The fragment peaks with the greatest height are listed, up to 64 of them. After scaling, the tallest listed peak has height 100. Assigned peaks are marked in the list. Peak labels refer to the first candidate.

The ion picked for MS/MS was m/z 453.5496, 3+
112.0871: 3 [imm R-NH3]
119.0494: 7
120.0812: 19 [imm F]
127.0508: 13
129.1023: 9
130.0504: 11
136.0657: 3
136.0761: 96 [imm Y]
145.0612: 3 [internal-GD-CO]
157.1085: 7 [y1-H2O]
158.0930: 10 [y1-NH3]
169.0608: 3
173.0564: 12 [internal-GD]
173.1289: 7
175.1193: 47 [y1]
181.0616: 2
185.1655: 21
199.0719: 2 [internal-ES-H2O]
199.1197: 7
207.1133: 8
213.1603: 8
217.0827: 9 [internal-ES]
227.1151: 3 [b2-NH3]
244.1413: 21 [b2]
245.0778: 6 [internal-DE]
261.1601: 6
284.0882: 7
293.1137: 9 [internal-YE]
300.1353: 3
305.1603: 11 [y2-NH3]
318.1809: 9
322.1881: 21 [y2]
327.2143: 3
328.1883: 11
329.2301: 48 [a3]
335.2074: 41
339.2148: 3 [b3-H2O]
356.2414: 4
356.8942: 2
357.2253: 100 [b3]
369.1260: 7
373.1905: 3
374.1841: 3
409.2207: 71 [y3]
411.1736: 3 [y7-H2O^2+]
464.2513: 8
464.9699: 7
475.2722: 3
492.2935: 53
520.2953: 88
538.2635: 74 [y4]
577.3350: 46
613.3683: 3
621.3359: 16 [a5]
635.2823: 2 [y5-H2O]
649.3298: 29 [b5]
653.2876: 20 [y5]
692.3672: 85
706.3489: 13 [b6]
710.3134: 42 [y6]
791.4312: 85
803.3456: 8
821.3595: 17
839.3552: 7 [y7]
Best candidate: RSIYEGDESFR - 0.99
Formula: C58H87N17O21
Calculated monoisotopic mass: 1357.6262 Da
Matched intensity: 54%
Protein match: RWD domain-containing protein 4 (RWDD4, Q6NW29)
Species: Homo sapiens
Order taken from the database: R1-S2

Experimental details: Sample from Homo sapiens. These are HCD spectra.